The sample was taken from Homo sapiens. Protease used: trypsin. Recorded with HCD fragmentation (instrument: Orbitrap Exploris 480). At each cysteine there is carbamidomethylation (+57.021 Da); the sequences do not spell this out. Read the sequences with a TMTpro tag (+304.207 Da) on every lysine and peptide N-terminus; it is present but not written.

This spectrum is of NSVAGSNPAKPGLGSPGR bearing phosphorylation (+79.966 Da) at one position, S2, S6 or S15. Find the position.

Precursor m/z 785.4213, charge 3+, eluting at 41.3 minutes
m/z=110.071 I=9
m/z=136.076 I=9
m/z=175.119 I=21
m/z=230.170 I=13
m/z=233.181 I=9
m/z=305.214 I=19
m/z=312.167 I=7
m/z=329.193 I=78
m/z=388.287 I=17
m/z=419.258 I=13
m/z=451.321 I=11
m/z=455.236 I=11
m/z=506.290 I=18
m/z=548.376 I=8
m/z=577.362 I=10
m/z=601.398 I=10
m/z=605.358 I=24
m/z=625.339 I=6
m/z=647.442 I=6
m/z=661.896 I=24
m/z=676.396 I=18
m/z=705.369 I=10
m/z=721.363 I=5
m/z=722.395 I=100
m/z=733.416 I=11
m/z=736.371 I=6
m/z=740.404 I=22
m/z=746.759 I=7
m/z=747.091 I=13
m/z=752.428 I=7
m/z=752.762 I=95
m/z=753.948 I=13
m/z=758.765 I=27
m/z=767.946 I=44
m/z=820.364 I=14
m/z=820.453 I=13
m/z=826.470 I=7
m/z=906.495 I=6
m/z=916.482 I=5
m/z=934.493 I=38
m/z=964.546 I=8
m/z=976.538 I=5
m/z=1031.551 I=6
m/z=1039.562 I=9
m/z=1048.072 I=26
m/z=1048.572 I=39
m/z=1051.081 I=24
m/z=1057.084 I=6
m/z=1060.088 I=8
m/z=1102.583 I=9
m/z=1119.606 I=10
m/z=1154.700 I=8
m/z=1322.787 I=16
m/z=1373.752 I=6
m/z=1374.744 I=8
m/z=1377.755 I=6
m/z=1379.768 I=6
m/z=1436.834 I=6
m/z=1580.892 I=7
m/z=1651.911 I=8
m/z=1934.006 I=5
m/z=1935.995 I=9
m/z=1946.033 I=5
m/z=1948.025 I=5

The observation of b10^2 at 767.946, y8 at 820.364 and b7 at 934.493 is consistent with S15 and inconsistent with S6. The modification must be on S15, not on S2, to fit b3 at 605.358, b10^2 at 767.946 and b7 at 934.493. The modification is on S15: NSVAGSNPAKPGLGS[Phospho]PGR.

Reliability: 0.99
Fragment matches:
| m/z | ion |
|---|---|
| 175.119 | y1 |
| 305.214 | cleaved tag |
| 312.167 | y3-NH3 |
| 329.193 | y3 |
| 419.258 | b1 |
| 455.236 | y5-H3PO4 |
| 506.290 | b2 |
| 577.362 | a3 |
| 601.398 | internal PAK |
| 605.358 | b3 |
| 625.339 | y7-H3PO4 |
| 661.896 | y11-H3PO4^2 |
| 676.396 | b4 |
| 722.395 | y8-H3PO4 |
| 733.416 | b5 |
| 752.762 | parent-H3PO4^3 |
| 767.946 | b10^2 |
| 820.364 | y8 |
| 820.453 | b6 |
| 826.470 | y15-H3PO4^2 |
| 906.495 | a7 |
| 916.482 | b7-H2O |
| 934.493 | b7 |
| 964.546 | b15-H3PO4^2 |
| 1031.551 | b8 |
| 1102.583 | b9 |
| 1154.700 | y9-H3PO4 |
| 1322.787 | y11-H3PO4 |
| 1436.834 | y12-H3PO4 |
| 1580.892 | y14-H3PO4 |
| 1651.911 | y15-H3PO4 |
| 1935.995 | y17 |